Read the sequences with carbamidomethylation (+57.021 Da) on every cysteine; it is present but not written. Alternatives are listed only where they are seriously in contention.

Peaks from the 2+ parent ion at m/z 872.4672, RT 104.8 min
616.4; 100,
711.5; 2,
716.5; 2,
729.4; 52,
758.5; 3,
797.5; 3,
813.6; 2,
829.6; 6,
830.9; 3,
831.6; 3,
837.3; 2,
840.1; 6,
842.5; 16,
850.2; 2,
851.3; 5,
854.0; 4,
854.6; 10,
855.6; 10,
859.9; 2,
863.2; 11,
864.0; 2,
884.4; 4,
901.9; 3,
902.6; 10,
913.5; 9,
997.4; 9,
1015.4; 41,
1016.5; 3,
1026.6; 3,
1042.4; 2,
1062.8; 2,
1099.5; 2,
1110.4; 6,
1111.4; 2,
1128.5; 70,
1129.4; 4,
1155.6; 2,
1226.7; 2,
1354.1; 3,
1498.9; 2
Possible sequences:
#1 EQLFAELAILPENTR (0.99)
Mods: none
Molecular formula: C78H126N20O25
Mass error: -0.3 ppm
Matched intensity: 81%
Backbone bonds with an ion: 7 of 14
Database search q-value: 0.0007
Observed mass: 1742.920 Da
Annotated peaks: {"y5": 616.4, "b10": 1128.5, "y6": 729.4, "b9": 1015.4, "y7": 842.5, "precursor-H2O 2+": 863.2, "b8": 902.6, "b9-H2O": 997.4, "y8": 913.5, "b8-H2O": 884.4, "b10 isotope": 1129.4, "y9": 1026.6, "b9 isotope": 1016.5, "b7": 831.6, "y11": 1226.7, "y10": 1155.6, "y6-H2O": 711.5}

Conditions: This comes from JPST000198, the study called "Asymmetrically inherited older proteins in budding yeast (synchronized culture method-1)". This sample is of Saccharomyces cerevisiae origin. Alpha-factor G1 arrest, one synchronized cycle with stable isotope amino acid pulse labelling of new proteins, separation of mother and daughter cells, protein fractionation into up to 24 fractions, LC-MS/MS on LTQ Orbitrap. Experimental condition: material: daughter cells; treatment: alpha-factor synchronization; time: one cell cycle after G1 release; fraction: fraction 2. For digestion, trypsin was used. The mass spectrometer used for acquisition was LTQ Orbitrap. Fragments were measured at unit resolution, so match them within 0.5 m/z.